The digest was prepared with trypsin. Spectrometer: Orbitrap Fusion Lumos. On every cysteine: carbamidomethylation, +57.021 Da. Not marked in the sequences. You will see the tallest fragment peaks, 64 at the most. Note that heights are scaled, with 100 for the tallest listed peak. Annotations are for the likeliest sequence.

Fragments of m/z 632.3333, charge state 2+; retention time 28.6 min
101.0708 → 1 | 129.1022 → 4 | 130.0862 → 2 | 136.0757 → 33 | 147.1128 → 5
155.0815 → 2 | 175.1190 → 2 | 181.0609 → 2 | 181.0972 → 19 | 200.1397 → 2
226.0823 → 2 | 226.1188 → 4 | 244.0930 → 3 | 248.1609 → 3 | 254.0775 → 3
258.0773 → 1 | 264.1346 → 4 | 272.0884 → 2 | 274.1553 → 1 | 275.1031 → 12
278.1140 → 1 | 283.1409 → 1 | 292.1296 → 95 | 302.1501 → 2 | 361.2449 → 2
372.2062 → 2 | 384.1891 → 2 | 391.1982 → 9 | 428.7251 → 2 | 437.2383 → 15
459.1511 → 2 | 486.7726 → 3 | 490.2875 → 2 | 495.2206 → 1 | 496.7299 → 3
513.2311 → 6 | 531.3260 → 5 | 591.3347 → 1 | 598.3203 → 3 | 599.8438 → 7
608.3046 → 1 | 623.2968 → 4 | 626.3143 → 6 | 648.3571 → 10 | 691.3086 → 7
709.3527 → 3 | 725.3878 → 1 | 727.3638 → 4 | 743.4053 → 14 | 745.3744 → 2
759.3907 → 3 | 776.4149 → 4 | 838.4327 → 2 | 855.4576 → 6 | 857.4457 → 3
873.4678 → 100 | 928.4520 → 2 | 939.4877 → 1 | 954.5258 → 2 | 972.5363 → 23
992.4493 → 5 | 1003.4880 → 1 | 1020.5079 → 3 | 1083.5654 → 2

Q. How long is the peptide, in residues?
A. 11 residues in total.

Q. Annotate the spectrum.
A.
- 147.1128: y1
- 248.1609: y2
- 361.2449: y3
- 490.2875: y4
- 591.3347: y5
- 648.3571: y6
- 776.4149: y7
- 873.4678: y8
- 437.2383: y8 2+
- 972.5363: y9
- 486.7726: y9 2+
- 292.1296: b2
- 391.1982: b3
- 129.1022: y1-H2O
- 130.0862: y1-NH3
- 759.3907: y7-NH3
- 855.4576: y8-H2O
- 428.7251: y8-NH3 2+
- 954.5258: y9-H2O
- 1083.5654: y10-NH3
- 275.1031: b2-NH3
- 264.1346: a2
- 226.1188: int(PQ)
- 283.1409: int(PQG)
- 384.1891: int(PQGT)
- 513.2311: int(PQGTE)
- 626.3143: int(PQGTEL)
- 101.0708: immonium Q
- 136.0757: immonium Y

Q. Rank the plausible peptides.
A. YQVPQGTELTK
Posterior probability: 0.99
Further peaks fit a co-eluting peptide: QDYNPDGSVLR, charge 2, m/z 632.30; its peaks: y1 175.1190, b2 244.0930, y5 531.3260, y7 743.4053, y8 857.4457, y9 1020.5079